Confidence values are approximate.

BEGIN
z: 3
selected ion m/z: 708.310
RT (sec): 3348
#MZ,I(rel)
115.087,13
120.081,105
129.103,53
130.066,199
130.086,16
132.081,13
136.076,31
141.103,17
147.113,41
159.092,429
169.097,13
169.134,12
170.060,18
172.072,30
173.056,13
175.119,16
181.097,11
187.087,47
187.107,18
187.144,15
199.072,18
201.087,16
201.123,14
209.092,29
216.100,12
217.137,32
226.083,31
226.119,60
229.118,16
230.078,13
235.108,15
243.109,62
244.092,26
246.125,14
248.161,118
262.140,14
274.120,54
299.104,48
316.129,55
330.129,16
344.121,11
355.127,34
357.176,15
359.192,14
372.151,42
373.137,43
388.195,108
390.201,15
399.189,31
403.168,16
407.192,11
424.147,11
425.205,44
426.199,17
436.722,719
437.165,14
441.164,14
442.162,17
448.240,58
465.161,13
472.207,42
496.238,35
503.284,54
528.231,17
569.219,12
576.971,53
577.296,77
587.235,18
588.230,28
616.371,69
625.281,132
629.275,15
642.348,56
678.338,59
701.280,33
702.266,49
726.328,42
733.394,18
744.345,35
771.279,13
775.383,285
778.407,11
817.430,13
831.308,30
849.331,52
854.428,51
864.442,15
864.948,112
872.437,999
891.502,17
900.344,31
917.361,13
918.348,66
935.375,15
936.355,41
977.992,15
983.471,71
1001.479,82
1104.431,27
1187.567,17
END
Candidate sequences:
* N[Deamidated]GAEVDDFSWEPPTEAETK (prob. 0.99)
Elemental formula: C92H131N21O37
Share of listed intensity explained: 72%
Cleavages seen: 15 of 18
Precursor neutral mass: 2121.908 Da
Ions assigned: 120.081 [immonium F]; 129.103 [y1-H2O]; 130.086 [y1-NH3]; 147.113 [y1]; 159.092 [immonium W]; 173.056 [b2]; 201.087 [internal-AE]; 201.123 [internal-EV-CO]; 216.100 [a3]; 226.083 [b3-H2O]; 229.118 [internal-EV]; 235.108 [internal-FS]; 244.092 [b3]; 246.125 [internal-SW-CO]; 248.161 [y2]; 274.120 [internal-SW]; 316.129 [internal-WE]; 330.129 [internal-VDD]; 355.127 [b4-H2O]; 357.176 [internal-GAEV]; 359.192 [y3-H2O]; 373.137 [b4]; 388.195 [y7²⁺]; 399.189 [internal-PTEA]; 425.205 [internal-EPPT]; 436.722 [y8²⁺]; 448.240 [y4]; 465.161 [internal-DDFS]; 472.207 [b5]; 496.238 [internal-PPTEA]; 528.231 [internal-PTEAE]; 569.219 [b6-H2O]; 587.235 [b6]; 625.281 [internal-PPTEAE]; 629.275 [internal-PTEAET]; 678.338 [y6]; 702.266 [b7]; 775.383 [y7]; 831.308 [b8-H2O]; 849.331 [b8]; 854.428 [y8-H2O]; 872.437 [y8]; 918.348 [b9-H2O]; 936.355 [b9]; 983.471 [y9-H2O]; 1001.479 [y9]; 1104.431 [b10-H2O]; 1187.567 [y10]

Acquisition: The sample analysed here came from Homo sapiens. The experiment used HCD for fragmentation.